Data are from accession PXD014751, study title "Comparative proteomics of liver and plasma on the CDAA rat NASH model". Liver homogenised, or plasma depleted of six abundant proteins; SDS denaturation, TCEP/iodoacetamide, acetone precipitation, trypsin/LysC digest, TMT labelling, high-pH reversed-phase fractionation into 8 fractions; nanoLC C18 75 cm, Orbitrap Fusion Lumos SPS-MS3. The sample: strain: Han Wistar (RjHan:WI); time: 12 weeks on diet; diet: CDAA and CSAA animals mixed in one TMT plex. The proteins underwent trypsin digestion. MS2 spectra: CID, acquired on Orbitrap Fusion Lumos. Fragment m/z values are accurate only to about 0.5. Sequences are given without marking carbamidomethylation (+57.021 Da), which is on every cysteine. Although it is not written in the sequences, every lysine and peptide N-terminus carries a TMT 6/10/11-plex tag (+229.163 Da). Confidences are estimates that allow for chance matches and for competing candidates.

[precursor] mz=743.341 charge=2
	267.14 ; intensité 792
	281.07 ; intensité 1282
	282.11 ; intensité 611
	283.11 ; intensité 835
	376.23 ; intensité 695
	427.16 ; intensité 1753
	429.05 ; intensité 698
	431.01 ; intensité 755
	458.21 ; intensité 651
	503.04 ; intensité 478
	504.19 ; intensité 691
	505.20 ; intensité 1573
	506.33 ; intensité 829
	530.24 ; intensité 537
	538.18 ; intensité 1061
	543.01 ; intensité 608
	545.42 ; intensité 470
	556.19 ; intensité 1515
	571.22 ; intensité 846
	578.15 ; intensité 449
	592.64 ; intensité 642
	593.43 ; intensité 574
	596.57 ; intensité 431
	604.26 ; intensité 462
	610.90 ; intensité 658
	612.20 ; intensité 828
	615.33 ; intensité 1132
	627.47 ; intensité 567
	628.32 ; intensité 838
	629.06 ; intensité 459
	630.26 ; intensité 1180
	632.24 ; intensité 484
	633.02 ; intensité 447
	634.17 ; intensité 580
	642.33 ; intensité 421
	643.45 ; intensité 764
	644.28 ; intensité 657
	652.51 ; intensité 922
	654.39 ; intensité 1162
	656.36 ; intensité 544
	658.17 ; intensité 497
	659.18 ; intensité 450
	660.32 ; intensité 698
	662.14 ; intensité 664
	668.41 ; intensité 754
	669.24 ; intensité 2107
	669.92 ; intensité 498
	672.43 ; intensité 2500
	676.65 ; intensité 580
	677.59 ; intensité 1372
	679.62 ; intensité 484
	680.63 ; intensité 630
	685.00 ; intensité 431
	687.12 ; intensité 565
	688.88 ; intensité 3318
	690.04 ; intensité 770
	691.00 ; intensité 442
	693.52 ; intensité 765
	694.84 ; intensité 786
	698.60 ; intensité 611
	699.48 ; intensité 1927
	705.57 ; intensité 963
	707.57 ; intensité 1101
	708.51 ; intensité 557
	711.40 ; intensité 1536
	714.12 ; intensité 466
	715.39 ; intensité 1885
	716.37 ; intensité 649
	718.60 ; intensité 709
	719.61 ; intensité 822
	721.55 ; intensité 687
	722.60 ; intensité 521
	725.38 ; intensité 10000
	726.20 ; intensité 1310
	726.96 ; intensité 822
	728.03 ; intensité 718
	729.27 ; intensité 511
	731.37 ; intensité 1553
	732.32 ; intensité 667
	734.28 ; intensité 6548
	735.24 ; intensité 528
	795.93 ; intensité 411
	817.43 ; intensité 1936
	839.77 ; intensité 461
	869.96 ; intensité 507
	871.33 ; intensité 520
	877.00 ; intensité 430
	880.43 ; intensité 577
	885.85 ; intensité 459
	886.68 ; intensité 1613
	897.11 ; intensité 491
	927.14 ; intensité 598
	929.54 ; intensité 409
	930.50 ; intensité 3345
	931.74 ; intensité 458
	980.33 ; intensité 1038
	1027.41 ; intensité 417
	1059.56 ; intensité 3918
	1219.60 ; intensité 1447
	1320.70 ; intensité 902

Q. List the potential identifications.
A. EFPDVLECTM[Oxidation] [99%]

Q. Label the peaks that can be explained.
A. 267.14: y(2), 427.16: y(3), 506.33: b(2), 538.18: y(4)-H2O, 556.19: y(4), 669.24: y(5), 734.28: prec-H2O(2+), 817.43: b(5), 930.50: b(6), 980.33: y(8), 1059.56: b(7), 1219.60: b(8), 1320.70: b(9)

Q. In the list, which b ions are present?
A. b2, b5, b6, b7, b8 and b9.

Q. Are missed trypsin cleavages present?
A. No site was missed.

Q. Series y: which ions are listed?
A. y2, y3, y4, y5 and y8.

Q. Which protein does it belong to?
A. Glutamate--cysteine ligase regulatory subunit (Gclm, P48508), residues 65 to 74.